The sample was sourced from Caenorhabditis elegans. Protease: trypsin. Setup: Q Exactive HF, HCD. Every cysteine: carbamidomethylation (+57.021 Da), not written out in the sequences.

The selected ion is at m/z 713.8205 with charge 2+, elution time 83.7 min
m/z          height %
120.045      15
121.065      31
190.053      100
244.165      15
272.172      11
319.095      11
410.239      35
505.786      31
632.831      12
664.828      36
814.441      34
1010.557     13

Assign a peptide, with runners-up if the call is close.
(+42.01)-M(+15.99)EPVFKEPS(+79.97)PK, secure, 99%

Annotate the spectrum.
{"244.165": "y2 +PK", "190.053": "b1 +(+42.01)-M(+15.99)", "319.095": "b2 +E", "410.239": "y4-H3PO4", "814.441": "y7-H3PO4", "1010.557": "y9-H3PO4", "505.786": "y9-H3PO4(2+)", "664.828": "p-H3PO4(2+)"}

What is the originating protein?
peptidylprolyl isomerase (cyn-15, Q9U1Q3), residues 1 to 11.